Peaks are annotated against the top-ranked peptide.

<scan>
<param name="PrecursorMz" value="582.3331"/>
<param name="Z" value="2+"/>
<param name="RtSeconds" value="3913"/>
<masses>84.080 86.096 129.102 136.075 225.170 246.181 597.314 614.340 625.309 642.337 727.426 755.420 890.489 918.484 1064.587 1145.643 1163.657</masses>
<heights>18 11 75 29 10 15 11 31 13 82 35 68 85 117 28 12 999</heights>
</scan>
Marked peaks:
246.181: y_2
642.337: b_5
755.420: b_6
918.484: b_7
625.309: b_5-NH3
614.340: a_5
727.426: a_6
890.489: a_7
1163.657: parent
84.080: Imm-K-NH3
86.096: Imm-L/I
136.075: Imm-Y
Likeliest peptide: RIWGELYKV
Certainty: 90%
Elemental formula: C56H86N14O13
Mass error: +1.5 ppm
Explained intensity: 92%
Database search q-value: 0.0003
Protein match: Nucleolar GTP-binding protein 2 (GNL2, Q13823)
Residues the ladder does not order: R1-E5, K8-V9

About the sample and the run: Biological source: Homo sapiens. Recorded for this sample: run type: fraction series; strain: SK-N-MC expressing HLA-A*02:01; material: cells; health: Ewing sarcoma; treatment: untreated; extract: HLA class I peptides (bb7.2 immunoprecipitation); fraction: 5. Digestion protocol: none (no protease). The measurements were made on Orbitrap Fusion.